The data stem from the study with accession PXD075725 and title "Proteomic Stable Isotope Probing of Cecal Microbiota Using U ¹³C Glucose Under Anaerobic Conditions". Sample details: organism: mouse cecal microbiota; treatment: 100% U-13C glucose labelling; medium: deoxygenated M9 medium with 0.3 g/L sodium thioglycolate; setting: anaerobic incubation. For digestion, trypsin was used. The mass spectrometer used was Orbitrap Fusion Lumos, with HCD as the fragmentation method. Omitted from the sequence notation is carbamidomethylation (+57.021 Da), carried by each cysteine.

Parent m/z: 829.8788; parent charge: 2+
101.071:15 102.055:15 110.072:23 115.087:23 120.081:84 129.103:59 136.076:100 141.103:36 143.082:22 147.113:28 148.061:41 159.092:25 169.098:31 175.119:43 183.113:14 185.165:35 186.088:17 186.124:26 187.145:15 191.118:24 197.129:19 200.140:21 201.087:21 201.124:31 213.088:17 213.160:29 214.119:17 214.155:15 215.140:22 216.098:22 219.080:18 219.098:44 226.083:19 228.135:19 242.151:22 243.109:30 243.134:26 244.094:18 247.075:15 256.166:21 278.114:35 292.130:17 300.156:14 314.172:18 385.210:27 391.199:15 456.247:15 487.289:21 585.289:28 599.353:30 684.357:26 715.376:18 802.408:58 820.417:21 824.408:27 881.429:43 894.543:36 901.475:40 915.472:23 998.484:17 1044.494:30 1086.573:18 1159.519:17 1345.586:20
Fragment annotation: 148.061 (y1), 219.098 (y2), 143.082 (b2), 256.166 (b3), 385.210 (b4), 456.247 (b5), 585.289 (b6), 684.357 (b7), 998.484 (b10), 201.087 (y2-H2O), 115.087 (a2), 101.071 (Q immonium), 102.055 (E immonium)
Suggested sequence: AALEAEVENAENQAAE
Certainty: confident
Modifications: none | Theoretical neutral mass: 1657.7431 Da | Intensity explained: 18% | Bonds covered: 9 of 15 | Neutral mass: 1657.743 Da | Stretches of unproven order: E8-A10, E11-A14